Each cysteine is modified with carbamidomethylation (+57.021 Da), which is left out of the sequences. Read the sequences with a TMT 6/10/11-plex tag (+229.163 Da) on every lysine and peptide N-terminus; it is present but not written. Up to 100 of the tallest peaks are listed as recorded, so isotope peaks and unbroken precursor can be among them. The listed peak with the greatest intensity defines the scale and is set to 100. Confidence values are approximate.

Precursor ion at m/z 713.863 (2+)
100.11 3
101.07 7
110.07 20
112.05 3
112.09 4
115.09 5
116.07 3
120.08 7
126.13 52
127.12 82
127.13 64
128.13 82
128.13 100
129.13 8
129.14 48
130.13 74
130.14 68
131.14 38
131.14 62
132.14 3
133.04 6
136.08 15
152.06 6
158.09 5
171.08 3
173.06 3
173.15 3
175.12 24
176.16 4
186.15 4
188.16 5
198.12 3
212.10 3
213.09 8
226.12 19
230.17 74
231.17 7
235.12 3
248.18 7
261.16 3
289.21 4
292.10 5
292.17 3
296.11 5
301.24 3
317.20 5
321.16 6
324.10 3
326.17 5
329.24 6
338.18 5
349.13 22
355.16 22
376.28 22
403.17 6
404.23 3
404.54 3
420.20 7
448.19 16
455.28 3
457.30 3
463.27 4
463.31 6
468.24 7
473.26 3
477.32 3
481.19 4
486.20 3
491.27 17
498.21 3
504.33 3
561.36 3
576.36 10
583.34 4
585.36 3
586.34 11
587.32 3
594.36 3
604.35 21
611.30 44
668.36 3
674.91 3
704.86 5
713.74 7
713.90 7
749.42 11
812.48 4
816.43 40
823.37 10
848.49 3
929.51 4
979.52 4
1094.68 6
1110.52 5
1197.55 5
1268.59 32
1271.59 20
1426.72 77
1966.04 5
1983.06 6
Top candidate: SSSLPDICYR 99%
Chemical formula: C58[13C]4H100N15[15N]O20S
Calculated mass: 1425.7125 Da
Share of listed intensity explained: 73%
Bond coverage: 8 of 9
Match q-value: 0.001
Protein: CCHC-type zinc finger nucleic acid binding protein (CNBP, P62633)
Protein positions: 47-56
Taxon: Homo sapiens
Termini: one end was not made by the enzyme
Order taken from the database: P5-D6
Marked peaks: 128.13 = tag reporter | 127.12 = tag reporter | 128.13 = tag reporter | 1426.72 = precursor | 230.17 = cleaved tag | 130.13 = tag reporter | 130.14 = tag reporter | 127.13 = tag reporter | 131.14 = tag reporter | 126.13 = tag reporter | 129.14 = tag reporter | 611.30 = y4 | 816.43 = b6 | 131.14 = tag reporter | 175.12 = y1 | 604.35 = b4 | 491.27 = b3 | 136.08 = imm Y | 586.34 = b4-H2O | 823.37 = y6 | 576.36 = a4 | 129.13 = tag reporter | 231.17 = cleaved tag+i | 133.04 = imm C(cam) | 321.16 = y2-NH3 | 326.17 = LPD internal | 317.20 = b1 | 1110.52 = y9 | 338.18 = y2 | 704.86 = precursor-H2O(2+) | 158.09 = y1-NH3 | 929.51 = b7 | 481.19 = y3-NH3 | 289.21 = a1 | 112.09 = imm R-NH3 | 463.27 = a3 | 486.20 = PDIC internal | 132.14 = tag reporter+i | 473.26 = b3-H2O | 404.23 = b2 | 498.21 = y3

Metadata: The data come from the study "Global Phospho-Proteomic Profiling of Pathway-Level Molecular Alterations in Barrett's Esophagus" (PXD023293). Taxon: Homo sapiens. Conditions of this sample: material: esophageal biopsy; multiplexed: Barrett's esophagus, paired adjacent normal and non-Barrett's control biopsies. The digest was prepared with trypsin. The spectra were recorded on Q Exactive HF-X. Processing: isotope clusters collapsed and converted to charge 1; other peaks left as measured.